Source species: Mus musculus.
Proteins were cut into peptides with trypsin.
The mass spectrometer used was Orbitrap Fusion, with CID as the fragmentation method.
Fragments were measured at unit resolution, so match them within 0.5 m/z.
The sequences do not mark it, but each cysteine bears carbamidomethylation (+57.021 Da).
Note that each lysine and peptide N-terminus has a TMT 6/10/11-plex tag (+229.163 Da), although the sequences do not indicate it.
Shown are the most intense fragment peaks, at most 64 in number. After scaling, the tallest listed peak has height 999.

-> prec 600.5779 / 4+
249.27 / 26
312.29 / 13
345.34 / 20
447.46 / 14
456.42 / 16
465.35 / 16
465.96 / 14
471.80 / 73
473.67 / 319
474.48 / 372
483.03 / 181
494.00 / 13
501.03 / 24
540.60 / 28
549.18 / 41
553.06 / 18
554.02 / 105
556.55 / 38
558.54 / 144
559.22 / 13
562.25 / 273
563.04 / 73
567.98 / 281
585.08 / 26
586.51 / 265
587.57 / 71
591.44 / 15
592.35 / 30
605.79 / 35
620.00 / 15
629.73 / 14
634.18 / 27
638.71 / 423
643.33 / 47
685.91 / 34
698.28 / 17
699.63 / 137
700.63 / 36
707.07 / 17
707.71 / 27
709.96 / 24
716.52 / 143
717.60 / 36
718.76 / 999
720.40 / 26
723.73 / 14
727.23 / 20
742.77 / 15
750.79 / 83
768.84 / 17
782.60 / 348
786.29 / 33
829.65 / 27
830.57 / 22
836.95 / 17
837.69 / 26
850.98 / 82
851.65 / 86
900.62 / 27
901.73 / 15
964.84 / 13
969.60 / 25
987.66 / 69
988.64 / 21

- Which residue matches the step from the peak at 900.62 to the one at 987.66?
  Delta = 87.04; match: serine (S) (residue mass 87.03).

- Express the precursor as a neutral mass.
  2398.282 Da, calculated as (m/z − 1.00728) × 4.

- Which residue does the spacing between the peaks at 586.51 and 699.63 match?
  The match is leucine or isoleucine (L/I): gap 113.12, residue mass 113.08.

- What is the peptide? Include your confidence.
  {"ELEDLASHPVDQHLIQLGR": "99%"}

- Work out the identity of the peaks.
  345.34 y3, 483.03 y8++, 540.60 y9++, 554.02 b8-H2O++, 567.98 b13+++, 586.51 y5, 587.57 y5 iso1, 638.71 y11++, 699.63 y6, 700.63 y6 iso1, 716.52 b4, 717.60 b4 iso1, 718.76 b11++, 750.79 y13++, 782.60 b12++, 786.29 y14++, 829.65 b5, 850.98 b13++, 900.62 b6, 901.73 b6 iso1, 969.60 b7-H2O, 987.66 b7, 988.64 b7 iso1